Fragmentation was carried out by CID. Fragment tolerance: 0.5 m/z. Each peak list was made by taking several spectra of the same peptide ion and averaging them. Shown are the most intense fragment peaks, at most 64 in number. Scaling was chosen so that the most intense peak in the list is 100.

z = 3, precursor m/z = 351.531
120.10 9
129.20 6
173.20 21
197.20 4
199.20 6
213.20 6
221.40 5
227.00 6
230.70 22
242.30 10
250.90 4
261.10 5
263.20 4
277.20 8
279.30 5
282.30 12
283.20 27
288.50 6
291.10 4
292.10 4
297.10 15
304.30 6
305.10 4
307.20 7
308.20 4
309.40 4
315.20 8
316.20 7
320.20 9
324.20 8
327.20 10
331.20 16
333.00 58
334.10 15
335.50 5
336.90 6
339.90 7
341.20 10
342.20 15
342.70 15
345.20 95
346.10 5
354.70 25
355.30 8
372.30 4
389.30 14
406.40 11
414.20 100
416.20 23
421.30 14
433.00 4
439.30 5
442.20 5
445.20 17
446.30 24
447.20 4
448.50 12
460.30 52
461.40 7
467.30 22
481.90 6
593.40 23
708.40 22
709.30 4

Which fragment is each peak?
y3	345.20
y3^2+	173.20
y4	460.30
y4^2+	230.70
y5^2+	304.30
y6^2+	333.00
y7^2+	406.40
b2	242.30
b3	389.30
b4	446.30
b5	593.40
b5^2+	297.10
b6	708.40
b6^2+	354.70
y3-H2O	327.20
b3-NH3	372.30
imm F	120.10
b4 M+1	447.20
y4 M+1	461.40
b6 M+1	709.30

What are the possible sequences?
KLFGFDPTK, 99%

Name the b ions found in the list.
b2, b3, b4, b5 and b6.

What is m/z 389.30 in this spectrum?
The peak at m/z 389.30 is the ion b3, which here means the first 3 residues (KLF), charge 1+.